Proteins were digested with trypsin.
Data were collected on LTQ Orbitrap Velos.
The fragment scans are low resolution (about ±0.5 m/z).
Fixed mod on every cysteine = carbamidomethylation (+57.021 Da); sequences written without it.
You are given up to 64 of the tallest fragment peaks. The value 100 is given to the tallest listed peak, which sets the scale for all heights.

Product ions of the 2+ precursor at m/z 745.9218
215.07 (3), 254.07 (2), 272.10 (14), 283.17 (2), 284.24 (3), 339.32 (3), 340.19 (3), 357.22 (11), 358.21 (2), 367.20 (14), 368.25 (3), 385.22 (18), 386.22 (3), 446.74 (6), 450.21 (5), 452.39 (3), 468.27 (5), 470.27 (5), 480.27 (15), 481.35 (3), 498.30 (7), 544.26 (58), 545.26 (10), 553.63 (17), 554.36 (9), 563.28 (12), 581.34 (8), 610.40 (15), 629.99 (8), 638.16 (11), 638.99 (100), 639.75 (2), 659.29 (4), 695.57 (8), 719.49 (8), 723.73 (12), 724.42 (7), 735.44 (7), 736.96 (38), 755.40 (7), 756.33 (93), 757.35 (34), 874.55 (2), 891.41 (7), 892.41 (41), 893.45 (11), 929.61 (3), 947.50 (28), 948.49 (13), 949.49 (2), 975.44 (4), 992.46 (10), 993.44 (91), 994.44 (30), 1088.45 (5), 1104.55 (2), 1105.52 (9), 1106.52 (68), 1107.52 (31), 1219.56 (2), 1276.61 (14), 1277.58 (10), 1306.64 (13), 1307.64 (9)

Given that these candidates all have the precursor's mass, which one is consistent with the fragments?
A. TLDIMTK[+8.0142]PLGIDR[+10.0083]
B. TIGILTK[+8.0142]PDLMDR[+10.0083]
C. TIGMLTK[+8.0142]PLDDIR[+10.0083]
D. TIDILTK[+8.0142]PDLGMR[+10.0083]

B. The number of matched b and y ions is 7 for A, 21 for B, 12 for C and 7 for D.

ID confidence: very high
Peak assignments: [(544.26, "y4"), (659.29, "y5"), (756.33, "y6"), (892.41, "y7"), (446.74, "y7²⁺"), (993.44, "y8"), (1106.52, "y9"), (553.63, "y9²⁺"), (1219.56, "y10"), (610.40, "y10²⁺"), (1276.61, "y11"), (638.99, "y11²⁺"), (695.57, "y12²⁺"), (215.07, "b2"), (272.10, "b3"), (385.22, "b4"), (498.30, "b5"), (735.44, "b7"), (947.50, "b9"), (1306.64, "b12"), (283.17, "y2-NH3"), (975.44, "y8-H2O"), (1088.45, "y9-H2O"), (254.07, "b3-H2O"), (367.20, "b4-H2O"), (480.27, "b5-H2O"), (581.34, "b6-H2O"), (929.61, "b9-H2O"), (357.22, "a4"), (470.27, "a5"), (736.96, "precursor-H2O²⁺"), (368.25, "b4-H2O M+1"), (386.22, "b4 M+1"), (481.35, "b5-H2O M+1"), (545.26, "y4 M+1"), (757.35, "y6 M+1"), (893.45, "y7 M+1"), (948.49, "b9 M+1"), (994.44, "y8 M+1"), (1107.52, "y9 M+1"), (1277.58, "y11 M+1"), (1307.64, "b12 M+1")]